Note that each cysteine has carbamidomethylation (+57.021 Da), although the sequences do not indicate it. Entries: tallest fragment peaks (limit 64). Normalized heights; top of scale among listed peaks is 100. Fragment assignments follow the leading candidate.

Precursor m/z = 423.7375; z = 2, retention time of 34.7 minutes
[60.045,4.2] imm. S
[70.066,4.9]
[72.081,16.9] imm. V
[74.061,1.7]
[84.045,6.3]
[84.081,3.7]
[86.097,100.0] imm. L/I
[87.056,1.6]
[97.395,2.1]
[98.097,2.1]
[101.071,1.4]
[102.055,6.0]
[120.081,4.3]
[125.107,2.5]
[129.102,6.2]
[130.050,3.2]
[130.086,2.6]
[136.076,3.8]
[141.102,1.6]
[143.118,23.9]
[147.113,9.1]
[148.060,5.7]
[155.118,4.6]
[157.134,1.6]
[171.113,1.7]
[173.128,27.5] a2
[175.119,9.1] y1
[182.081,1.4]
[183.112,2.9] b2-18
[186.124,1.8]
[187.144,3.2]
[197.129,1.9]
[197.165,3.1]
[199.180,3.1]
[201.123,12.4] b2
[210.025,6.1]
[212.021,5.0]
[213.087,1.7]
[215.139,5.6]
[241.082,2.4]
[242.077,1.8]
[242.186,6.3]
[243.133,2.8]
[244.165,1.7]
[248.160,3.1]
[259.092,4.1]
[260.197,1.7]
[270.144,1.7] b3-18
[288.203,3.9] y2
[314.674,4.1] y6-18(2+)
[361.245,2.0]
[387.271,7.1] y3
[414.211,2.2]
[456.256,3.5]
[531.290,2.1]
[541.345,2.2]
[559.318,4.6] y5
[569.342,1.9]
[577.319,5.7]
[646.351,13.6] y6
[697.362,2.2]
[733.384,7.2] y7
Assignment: LSSGDVLR (confidence 99%)
Modified residues: none
Source protein: GTP:AMP phosphotransferase, mitochondrial (PLOB_00043887, A0ABN8PI07)
Position in protein: 62-69
Protein's organism: Porites lobata
Precursor neutral mass: 845.460 Da
Specificity: one end was not made by the enzyme
Residues the ladder does not order: G4-D5

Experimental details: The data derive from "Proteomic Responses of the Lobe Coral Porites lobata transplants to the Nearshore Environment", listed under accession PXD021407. The specimen is from Porites lobata. Reciprocal transplant experiment with lobe coral colonies from a polluted nearshore site and a less polluted offshore site, testing whether the populations are locally adapted. Fragments of three colonies per population were back- or cross-transplanted for 30 days (4 origin-by-site treatments) and the coral host proteome was compared. Cleavage enzyme: trypsin. Fragmentation was carried out by HCD, with Q Exactive as the instrument.